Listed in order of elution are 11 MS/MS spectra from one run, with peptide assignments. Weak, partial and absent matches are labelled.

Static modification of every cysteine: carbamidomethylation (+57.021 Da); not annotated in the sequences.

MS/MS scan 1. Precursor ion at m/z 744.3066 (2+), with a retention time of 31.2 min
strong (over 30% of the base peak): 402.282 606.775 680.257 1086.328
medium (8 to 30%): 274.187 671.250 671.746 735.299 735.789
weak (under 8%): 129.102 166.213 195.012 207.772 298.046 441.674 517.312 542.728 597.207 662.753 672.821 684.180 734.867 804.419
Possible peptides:
  CDSSPDSAEDVRK plus a sodium ion in place of a proton (+21.982 Da), site not determined 0.40
  something unlisted 0.60
Identified fragments:
129.102,y1-H2O
298.046,b2
402.282,y3
517.312,y4
671.250,b12++
671.746,b12++ iso1
735.299,p-H2O++
735.789,p-NH3++
804.419,y7
1086.328,b10

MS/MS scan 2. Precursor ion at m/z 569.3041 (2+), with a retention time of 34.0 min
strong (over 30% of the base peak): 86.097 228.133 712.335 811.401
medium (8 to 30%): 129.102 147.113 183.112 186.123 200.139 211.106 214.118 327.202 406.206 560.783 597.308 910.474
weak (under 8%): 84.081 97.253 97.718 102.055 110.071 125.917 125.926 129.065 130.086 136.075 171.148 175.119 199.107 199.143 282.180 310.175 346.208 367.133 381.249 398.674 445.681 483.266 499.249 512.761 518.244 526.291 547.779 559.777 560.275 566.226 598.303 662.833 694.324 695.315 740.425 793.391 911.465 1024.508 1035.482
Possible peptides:
  INVVN[Deamidated]NHQAK 0.95
Identified fragments:
84.081,K-NH3 immonium
86.097,L/I immonium
110.071,H immonium
129.102,y1-H2O
130.086,y1-NH3
147.113,y1
171.148,VV-CO internal
186.123,NV-CO internal
199.143,VV internal
200.139,a2
211.106,b2-NH3
214.118,NV internal
228.133,b2
310.175,b3-NH3
327.202,b3
346.208,y3
367.133,N[Deamidated]NH internal
406.206,y7++
483.266,y4
512.761,y9++
597.308,y5
695.315,y6-NH3
712.335,y6
811.401,y7
910.474,y8
1024.508,y9

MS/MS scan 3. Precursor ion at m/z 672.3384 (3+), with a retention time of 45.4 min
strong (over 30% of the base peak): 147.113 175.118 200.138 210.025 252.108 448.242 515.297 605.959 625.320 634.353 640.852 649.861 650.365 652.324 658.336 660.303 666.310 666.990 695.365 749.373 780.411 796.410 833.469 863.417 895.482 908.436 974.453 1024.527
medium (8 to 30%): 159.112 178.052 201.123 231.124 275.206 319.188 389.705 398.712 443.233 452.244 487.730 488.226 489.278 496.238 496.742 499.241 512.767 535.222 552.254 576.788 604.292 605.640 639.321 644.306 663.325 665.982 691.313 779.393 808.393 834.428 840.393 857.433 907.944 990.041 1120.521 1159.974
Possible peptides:
  AKHNLMTVEQNN[Deamidated]GSSQKK 0.98
Identified fragments:
147.113,y1
200.138,b2
275.206,y2
319.188,b3-H2O
389.705,b7-H2O++
398.712,b7++
448.242,b8++
487.730,y9-NH3++
496.238,y9++
496.742,y9++ iso1
512.767,b9++
552.254,y10-NH3++
576.788,b10++
605.959,y16+++
634.353,y6
695.365,b6
749.373,y7
779.393,b7-NH3
796.410,b7
863.417,y8
895.482,b8
908.436,y16++
974.453,y9-NH3
1024.527,b9
1120.521,y10

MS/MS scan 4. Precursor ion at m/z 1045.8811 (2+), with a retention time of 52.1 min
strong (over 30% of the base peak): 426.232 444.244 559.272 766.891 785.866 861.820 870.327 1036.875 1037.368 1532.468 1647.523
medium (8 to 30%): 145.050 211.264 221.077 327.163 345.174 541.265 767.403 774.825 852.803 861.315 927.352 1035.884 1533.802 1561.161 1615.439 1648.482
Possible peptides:
  ESKVN[Deamidated]GDDHHEEDMDMSD 0.90
Identified fragments:
221.077,y2
327.163,b3-H2O
345.174,b3
426.232,b4-H2O
444.244,b4
541.265,b5-H2O
559.272,b5
861.315,b15-H2O++
861.820,b15-NH3++
870.327,b15++
1036.875,p-H2O++
1037.368,p-NH3++
1532.468,y13
1647.523,y14

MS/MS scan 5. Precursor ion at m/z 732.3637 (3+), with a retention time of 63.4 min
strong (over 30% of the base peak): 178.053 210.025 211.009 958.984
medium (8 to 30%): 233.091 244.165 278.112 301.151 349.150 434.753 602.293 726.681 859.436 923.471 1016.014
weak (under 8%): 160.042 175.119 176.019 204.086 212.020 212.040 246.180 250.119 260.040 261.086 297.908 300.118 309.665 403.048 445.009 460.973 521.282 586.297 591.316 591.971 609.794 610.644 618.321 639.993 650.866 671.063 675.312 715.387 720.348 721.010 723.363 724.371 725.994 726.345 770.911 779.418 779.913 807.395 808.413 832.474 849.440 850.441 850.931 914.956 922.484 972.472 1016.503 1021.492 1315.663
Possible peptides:
  YNAQCQETIRVTKPCTPK isolated at M+1 0.99
Identified fragments:
244.165,y2
250.119,a2
261.086,b2-NH3
278.112,b2
349.150,b3
602.293,y5
650.866,y11++
715.387,y12++
726.345,p-NH3+++
726.681,p-NH3+++ iso1
770.911,y13-NH3++
779.418,y13++
779.913,y13++ iso1
850.441,y14-H2O++
850.931,y14-NH3++
859.436,y14++
914.956,y15-NH3++
923.471,y15++
958.984,y16++
1016.014,y17++

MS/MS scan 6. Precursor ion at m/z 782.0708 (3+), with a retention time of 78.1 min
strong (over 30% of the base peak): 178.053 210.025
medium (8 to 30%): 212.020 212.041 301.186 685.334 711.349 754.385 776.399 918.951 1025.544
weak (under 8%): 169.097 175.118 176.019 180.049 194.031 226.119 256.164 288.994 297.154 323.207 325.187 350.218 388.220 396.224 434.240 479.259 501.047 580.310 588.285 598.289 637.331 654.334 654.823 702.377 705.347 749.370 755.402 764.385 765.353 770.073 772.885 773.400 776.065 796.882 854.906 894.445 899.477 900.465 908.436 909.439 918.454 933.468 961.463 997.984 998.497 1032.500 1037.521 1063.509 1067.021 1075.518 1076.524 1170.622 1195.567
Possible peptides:
  VLHEGLHNHHTEKSLSHSPGK 0.90
Identified fragments:
301.186,y3
325.187,b6++
350.218,b3
388.220,y4
479.259,b4
654.334,y12++
711.349,y19+++
776.065,p-H2O+++
776.399,p-NH3+++
900.465,b8
933.468,y17++
997.984,y18++
1037.521,b9
1170.622,y11

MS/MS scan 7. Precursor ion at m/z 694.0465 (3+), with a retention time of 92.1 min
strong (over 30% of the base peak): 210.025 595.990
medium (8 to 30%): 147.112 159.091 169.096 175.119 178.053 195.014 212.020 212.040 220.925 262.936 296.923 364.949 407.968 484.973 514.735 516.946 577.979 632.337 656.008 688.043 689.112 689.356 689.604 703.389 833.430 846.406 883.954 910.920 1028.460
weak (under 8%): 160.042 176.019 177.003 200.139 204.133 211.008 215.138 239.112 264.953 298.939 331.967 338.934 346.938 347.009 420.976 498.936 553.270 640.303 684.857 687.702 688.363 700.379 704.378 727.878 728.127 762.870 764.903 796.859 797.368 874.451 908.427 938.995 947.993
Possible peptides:
  IAKTHEDIEAQIREIQGK isolated at M+1 0.90
Identified fragments:
147.112,y1
204.133,y2
632.337,y16+++
687.702,p-H2O+++
700.379,y12++
764.903,y13++
833.430,y14++
883.954,y15++
938.995,y16-H2O++
947.993,y16++

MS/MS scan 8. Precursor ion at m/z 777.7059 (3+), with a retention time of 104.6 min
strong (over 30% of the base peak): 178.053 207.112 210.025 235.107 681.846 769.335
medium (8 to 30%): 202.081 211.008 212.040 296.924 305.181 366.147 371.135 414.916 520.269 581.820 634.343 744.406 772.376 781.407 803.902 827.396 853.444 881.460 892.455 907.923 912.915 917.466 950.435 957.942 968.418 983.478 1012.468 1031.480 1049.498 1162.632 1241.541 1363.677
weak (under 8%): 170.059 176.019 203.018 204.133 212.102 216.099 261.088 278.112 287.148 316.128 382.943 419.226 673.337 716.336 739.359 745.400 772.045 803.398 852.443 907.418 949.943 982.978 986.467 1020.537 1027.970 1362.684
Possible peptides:
  SFMMEVKDPNMKGAMLTNTGK isolated at M+1 0.99
Identified fragments:
204.133,y2
207.112,a2
235.107,b2
305.181,y3
366.147,b3
419.226,y4
520.269,y5
673.337,y13-NH3++
681.846,y13++
739.359,y14++
803.398,y15++
803.902,y15++ iso1
892.455,y9
917.466,y17++
968.418,b8
982.978,y18++
983.478,y18++ iso1
1020.537,y10
1362.684,y13
1363.677,y13 iso1

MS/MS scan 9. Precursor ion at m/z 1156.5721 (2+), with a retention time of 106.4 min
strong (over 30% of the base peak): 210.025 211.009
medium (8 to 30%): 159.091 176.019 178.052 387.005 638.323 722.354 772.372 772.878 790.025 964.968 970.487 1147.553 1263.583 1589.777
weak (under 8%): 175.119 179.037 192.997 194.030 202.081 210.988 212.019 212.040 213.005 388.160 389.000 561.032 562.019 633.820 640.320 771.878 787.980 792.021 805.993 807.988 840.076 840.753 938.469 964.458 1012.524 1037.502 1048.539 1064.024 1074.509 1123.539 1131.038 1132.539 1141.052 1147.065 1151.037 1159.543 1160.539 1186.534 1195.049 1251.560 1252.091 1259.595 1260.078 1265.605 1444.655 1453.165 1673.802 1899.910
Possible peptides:
  SPRAPEPALEPESLDFSGAGQR isolated at M+1 0.90
Identified fragments:
175.119,y1
638.323,b6
722.354,y7
1037.502,y10
1048.539,b10
1064.024,y20++
1147.065,p-H2O++
1147.553,p-NH3++
1263.583,y12
1589.777,b15
1673.802,y16
1899.910,y18

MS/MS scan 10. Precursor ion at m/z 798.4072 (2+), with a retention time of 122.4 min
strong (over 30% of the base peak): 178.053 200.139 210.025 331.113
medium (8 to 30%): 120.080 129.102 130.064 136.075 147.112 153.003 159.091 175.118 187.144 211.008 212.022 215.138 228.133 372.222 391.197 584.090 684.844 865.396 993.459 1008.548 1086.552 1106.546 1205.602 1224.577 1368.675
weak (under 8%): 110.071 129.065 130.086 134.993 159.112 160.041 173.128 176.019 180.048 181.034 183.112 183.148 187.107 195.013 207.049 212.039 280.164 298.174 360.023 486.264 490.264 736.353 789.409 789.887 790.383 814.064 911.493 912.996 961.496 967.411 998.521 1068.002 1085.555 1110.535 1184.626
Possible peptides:
  NIYVLQELDNPGAK + a sodium ion in place of a proton (+21.982 Da) (site open) 0.90
Identified fragments:
129.102,y1-H2O
130.086,y1-NH3
136.075,Y immonium
147.112,y1
200.139,a2
228.133,b2
372.222,y4
391.197,b3
486.264,y5
490.264,b4
684.844,y12++
736.353,y7
789.409,p-H2O++
789.887,p-NH3++
790.383,p-NH3++ iso1
865.396,y8
993.459,y9
1106.546,y10
1110.535,b9
1205.602,y11
1224.577,b10
1368.675,y12

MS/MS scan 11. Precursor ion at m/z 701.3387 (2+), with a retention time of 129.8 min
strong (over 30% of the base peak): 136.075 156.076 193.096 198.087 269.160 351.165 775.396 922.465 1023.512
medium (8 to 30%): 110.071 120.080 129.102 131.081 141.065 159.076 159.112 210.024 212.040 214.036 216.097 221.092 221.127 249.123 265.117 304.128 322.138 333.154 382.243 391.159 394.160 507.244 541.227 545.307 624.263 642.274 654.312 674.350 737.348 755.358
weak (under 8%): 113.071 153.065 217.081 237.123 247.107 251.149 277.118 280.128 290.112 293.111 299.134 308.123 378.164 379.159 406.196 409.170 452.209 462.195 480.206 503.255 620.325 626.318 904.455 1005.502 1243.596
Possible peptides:
  ASGYTFTEYIIH 0.99
Identified fragments:
110.071,H immonium
120.080,F immonium
131.081,a2
136.075,Y immonium
141.065,b2-H2O
156.076,y1
159.076,b2
193.096,GY-CO internal
198.087,b3-H2O
216.097,b3
221.092,GY internal
221.127,TF-CO internal
237.123,YT-CO internal
247.107,YT-H2O internal
249.123,TF internal
251.149,y2-H2O
265.117,YT internal
269.160,y2
290.112,SGY-H2O internal
293.111,EY internal
304.128,GYT-H2O internal
308.123,SGY internal
322.138,GYT internal
351.165,a4
378.164,FTE internal
379.159,b4
382.243,y3
394.160,TEY internal
406.196,EYI internal
409.170,SGYT internal
452.209,a5
462.195,b5-H2O
480.206,b5
503.255,y8-H2O++
507.244,TEYI internal
541.227,FTEY internal
545.307,y4
674.350,y5
775.396,y6
904.455,y7-H2O
922.465,y7
1005.502,y8-H2O
1023.512,y8
1243.596,y10

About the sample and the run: Species listed for the study: Homo sapiens and Mus musculus. Protease used: trypsin. Spectra from Q Exactive.